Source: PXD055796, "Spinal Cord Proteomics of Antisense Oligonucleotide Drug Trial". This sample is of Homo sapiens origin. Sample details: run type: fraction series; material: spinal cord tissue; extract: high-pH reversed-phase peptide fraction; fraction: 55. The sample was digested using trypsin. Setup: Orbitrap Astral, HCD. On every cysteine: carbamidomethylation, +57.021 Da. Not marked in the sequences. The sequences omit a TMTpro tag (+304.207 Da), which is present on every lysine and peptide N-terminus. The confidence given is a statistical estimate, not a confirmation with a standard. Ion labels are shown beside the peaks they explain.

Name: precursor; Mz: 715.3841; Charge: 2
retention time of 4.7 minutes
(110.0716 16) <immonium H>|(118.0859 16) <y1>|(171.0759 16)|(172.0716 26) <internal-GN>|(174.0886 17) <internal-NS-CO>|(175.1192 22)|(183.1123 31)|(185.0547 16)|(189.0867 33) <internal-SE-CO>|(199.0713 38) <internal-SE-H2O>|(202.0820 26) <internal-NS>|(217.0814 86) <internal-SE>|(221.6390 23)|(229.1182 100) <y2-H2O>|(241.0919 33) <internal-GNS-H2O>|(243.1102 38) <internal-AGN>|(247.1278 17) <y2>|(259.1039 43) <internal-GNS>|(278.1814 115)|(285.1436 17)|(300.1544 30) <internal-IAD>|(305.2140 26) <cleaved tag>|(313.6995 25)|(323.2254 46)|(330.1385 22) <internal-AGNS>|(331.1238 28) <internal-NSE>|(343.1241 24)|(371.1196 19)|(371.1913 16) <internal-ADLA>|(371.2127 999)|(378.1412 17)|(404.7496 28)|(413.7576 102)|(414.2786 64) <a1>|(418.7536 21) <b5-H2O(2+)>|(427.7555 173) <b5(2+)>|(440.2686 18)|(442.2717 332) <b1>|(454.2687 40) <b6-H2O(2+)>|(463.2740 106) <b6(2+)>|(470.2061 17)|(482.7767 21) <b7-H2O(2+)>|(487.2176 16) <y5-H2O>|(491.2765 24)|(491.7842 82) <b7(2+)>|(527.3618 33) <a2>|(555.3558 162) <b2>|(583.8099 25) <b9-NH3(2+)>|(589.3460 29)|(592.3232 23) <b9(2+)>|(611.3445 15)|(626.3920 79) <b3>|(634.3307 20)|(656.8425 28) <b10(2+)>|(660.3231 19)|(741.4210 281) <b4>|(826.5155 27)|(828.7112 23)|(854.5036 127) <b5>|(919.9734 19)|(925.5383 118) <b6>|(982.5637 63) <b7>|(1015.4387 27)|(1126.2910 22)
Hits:
1) HIADLAGNSEV (confident, 99%)
Calculated monoisotopic mass: 1428.7533 Da; Error: +0.2 ppm; Neutral mass: 1428.754 Da; Cleavage: one end was not made by the enzyme; Order not fixed by the main ion series: N8-S9